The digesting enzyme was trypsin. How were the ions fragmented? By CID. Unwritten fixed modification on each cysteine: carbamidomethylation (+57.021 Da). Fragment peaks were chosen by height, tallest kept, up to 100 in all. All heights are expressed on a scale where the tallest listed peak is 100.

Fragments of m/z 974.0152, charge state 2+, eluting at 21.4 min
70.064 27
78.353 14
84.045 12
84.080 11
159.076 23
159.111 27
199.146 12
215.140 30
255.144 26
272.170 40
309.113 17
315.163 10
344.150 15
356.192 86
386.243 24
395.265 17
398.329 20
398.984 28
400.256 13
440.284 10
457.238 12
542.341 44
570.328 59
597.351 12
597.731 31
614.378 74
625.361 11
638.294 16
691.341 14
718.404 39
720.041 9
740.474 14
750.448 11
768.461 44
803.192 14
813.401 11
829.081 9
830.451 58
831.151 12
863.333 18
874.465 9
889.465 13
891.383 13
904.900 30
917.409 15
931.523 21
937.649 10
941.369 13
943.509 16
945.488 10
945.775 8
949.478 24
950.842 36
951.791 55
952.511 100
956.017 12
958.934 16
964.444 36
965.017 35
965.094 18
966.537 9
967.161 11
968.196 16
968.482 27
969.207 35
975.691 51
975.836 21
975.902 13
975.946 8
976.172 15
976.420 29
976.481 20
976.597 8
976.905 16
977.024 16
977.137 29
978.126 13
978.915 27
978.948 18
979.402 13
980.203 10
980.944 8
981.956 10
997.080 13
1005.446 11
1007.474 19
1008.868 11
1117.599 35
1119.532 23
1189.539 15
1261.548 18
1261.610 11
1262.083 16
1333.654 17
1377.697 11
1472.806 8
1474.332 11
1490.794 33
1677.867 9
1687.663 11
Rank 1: TGGLQLVVYADTDSVRPR
ID confidence: secure, 99%
Not ruled out: none found
Modified residues: none; Formula: C84H139N25O28; Error: -3.2 ppm; Explained intensity: 31%; Backbone bonds with an ion: 9 of 17; Observed mass: 1946.016 Da
What each peak is: y2 (272.170); y5 (614.378); y7 (830.451); y8 (945.488); y12 (1377.697); y13 (1490.794); b2 (159.076); b5 (457.238); b6 (570.328); b8 (768.461); b9 (931.523); b11 (1117.599); b13 (1333.654); y2-NH3 (255.144); y5-NH3 (597.351); y11-NH3 (1261.610); y13-H2O (1472.806); b8-H2O (750.448); parent-H2O++ (965.017); int. GGLQ (356.192); int. QLVV (440.284); imm. P (70.064); imm. Q-NH3 (84.045)